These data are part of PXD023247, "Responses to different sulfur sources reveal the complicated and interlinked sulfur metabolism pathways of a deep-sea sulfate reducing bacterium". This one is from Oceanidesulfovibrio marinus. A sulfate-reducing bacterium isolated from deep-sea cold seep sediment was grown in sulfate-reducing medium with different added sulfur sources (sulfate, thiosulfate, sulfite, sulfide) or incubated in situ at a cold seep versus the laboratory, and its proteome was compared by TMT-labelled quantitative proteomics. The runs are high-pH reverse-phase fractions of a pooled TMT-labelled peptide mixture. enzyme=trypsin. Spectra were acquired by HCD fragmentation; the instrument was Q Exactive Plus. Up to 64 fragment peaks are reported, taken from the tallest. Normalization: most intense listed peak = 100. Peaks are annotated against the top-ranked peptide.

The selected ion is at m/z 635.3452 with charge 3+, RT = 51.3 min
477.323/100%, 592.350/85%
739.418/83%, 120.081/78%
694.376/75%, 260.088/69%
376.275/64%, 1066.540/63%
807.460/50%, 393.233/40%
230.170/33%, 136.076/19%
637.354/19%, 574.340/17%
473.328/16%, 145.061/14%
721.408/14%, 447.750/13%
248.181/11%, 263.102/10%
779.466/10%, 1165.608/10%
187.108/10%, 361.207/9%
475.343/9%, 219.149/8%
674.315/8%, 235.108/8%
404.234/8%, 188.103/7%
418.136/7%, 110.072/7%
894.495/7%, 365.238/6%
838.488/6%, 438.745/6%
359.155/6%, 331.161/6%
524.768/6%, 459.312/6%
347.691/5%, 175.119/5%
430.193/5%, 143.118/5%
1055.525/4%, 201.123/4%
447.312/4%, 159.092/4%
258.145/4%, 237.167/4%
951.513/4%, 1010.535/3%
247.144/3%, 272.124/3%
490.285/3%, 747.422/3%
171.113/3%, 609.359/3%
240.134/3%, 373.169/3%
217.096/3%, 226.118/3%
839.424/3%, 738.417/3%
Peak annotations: y2 477.323; y3 592.350; y4 739.418; immonium F 120.081; b4 694.376; int(SGD) 260.088; y1 376.275; b8 1066.540; b5 807.460; b1 393.233; tag ion 230.170; immonium Y 136.076; b3 637.354; y3-H2O 574.340; int(SG) 145.061; y4-H2O 721.408; int(FD) 263.102; a5 779.466; b9 1165.608; y4-H2O(2+) 361.207; int(VF-CO) 219.149; int(FD-CO) 235.108; b6 894.495; a1 365.238; y5 838.488; int(SGDV) 359.155; y2-H2O 459.312; int(GI-CO) 143.118; int(IS) 201.123; int(GIS) 258.145; b7 951.513; y7 1010.535; int(VF) 247.144; int(GDV) 272.124; b2 490.285; int(GI) 171.113; a3 609.359; int(GIS-H2O) 240.134; int(ISGD) 373.169
Sequence: [TMT6plex]-YPFGISGDVFDTK[TMT6plex] 0.99
Modified residues: a TMT 6/10/11-plex tag on the N-terminus and a TMT 6/10/11-plex tag on K13
Bonds covered: 12 of 12
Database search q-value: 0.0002